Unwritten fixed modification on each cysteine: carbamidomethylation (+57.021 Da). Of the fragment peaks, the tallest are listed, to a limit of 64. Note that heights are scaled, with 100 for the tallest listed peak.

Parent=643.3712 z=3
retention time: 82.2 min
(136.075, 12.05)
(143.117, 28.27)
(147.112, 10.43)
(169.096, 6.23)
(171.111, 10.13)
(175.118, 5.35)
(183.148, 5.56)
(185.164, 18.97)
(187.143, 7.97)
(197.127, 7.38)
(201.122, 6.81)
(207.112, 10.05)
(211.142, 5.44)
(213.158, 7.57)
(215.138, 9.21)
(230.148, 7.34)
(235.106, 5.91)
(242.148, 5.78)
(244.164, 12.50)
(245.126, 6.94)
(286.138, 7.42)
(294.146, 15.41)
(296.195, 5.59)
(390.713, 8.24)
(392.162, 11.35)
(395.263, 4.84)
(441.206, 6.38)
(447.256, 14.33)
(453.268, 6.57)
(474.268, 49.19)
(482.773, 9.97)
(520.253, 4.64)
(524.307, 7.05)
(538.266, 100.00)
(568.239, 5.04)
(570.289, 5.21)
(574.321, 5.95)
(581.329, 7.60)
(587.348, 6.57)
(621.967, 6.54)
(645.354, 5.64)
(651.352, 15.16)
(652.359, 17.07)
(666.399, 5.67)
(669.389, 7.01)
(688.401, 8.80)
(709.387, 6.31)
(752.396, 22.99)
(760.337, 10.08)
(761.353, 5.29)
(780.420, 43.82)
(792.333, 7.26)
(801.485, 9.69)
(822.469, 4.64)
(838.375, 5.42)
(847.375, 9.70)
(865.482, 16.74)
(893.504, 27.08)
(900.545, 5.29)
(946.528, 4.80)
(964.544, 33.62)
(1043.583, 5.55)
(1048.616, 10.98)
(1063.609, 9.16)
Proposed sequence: APILEGAQLAVLTIPFM(ox)K (99%)
Calculated monoisotopic mass: 1927.0853 Da; Bonds covered: 14 of 17; Measured neutral mass: 1927.092 Da
Annotation: 147.112 (y1); 294.146 (y2); 538.266 (y4); 651.352 (y5); 752.396 (y6); 865.482 (y7); 482.773 (y8(2+)); 169.096 (b2); 395.263 (b4); 524.307 (b5); 581.329 (b6); 652.359 (b7); 780.420 (b8); 893.504 (b9); 964.544 (b10); 1063.609 (b11); 230.148 (y2-CH4SO); 520.253 (y4-H2O); 587.348 (y5-CH4SO); 688.401 (y6-CH4SO); 801.485 (y7-CH4SO); 900.545 (y8-CH4SO); 474.268 (y8-NH3(2+)); 946.528 (b10-H2O); 143.117 (int(AV-CO)); 171.111 (int(AV)); 183.148 (int(PI-CO)); 185.164 (int(VL-CO)); 187.143 (int(LT-CO)); 197.127 (int(LT-H2O)); 211.142 (int(PI)); 213.158 (int(VL)); 215.138 (int(LT)); 242.148 (int(QL)); 245.126 (int(PF)); 392.162 (int(PFM(ox))); 453.268 (int(PILE))

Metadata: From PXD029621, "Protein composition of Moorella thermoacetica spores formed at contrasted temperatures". The analysed material came from Moorella thermoacetica ATCC 39073. The sample: strain: ATCC 39073; material: spores; treatment: sporulation at 55 °C; medium: meat liver agar; extract: total spore protein extract. Cleaved with trypsin. Precursors were fragmented using HCD; instrument: Exactive Plus.